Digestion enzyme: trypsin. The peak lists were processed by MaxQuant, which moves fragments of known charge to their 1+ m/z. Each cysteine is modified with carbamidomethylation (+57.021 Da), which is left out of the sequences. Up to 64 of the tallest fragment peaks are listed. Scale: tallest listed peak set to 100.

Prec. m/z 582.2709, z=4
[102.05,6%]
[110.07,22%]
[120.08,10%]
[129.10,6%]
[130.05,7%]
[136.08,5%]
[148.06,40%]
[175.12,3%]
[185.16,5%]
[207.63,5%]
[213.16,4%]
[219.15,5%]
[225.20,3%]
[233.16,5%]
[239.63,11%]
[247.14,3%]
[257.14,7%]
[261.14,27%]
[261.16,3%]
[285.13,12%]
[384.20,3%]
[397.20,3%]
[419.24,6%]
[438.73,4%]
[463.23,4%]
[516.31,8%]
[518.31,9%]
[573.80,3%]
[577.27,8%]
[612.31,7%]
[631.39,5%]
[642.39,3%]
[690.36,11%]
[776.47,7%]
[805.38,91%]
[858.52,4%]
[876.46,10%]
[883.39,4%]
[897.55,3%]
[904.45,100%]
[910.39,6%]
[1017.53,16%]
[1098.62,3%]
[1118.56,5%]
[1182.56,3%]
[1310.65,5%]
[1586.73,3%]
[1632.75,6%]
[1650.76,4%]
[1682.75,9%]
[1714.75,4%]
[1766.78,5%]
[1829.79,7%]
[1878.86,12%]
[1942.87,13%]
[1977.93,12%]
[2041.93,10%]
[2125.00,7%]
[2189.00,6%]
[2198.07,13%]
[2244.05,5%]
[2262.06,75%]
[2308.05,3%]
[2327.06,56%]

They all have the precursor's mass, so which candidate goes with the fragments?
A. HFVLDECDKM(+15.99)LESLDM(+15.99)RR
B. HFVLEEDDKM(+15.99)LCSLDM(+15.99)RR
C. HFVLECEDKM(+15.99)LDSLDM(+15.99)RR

A, HFVLDECDKM(+15.99)LESLDM(+15.99)RR.

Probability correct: 0.99
Peak labels: 102.05 [imm(E)]; 110.07 [imm(H)]; 120.08 [imm(F)]; 175.12 [y1]; 207.63 [y3-CH4SO^2+]; 239.63 [y3^2+]; 257.14 [a2]; 285.13 [b2]; 384.20 [b3]; 397.20 [y6^2+]; 612.31 [b5]; 1118.56 [y9-CH4SO]; 1182.56 [y9]; 1310.65 [y10]; 1650.76 [y13-CH4SO]; 1714.75 [y13]; 1829.79 [y14]; 1878.86 [y15-CH4SO]; 1942.87 [y15]; 1977.93 [y16-CH4SO]; 2041.93 [y16]; 2125.00 [y17-CH4SO]; 2189.00 [y17]